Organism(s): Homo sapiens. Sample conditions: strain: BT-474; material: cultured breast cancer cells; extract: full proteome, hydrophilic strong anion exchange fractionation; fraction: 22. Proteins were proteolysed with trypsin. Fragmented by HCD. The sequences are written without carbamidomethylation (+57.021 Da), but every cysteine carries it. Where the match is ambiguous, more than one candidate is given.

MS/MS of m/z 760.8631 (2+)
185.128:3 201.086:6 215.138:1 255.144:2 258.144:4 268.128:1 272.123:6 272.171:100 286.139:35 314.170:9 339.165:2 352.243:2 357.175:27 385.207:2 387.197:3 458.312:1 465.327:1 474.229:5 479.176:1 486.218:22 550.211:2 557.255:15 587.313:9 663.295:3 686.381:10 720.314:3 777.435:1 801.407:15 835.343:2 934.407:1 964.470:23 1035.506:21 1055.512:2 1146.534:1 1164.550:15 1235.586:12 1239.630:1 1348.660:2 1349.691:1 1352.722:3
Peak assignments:
ion	m/z
y2	272.171
y3	387.197
y4	474.229
y5	587.313
y6	686.381
y7	801.407
y8	964.470
y9	1035.506
y10	1164.550
y11	1235.586
y12	1348.660
b2	286.139
b3	357.175
b4	486.218
b5	557.255
b6	720.314
b7	835.343
b8	934.407
y2-NH3	255.144
y10-H2O	1146.534
b2-H2O	268.128
b3-H2O	339.165
a2	258.144
int(IA)	185.128
int(AE)	201.086
int(AEA)	272.123
int(IAE)	314.170
int(IAEA)	385.207
int(EAYD)	479.176
Likeliest peptide: (carb)-EIAEAYDVLSDPR
Confidence in the match: 0.99
Calculated monoisotopic mass: 1519.7155 Da; Explained intensity: 95%; Bond coverage: 11 of 12; From protein: DnaJ homolog subfamily B member 1 (DNAJB1, P25685)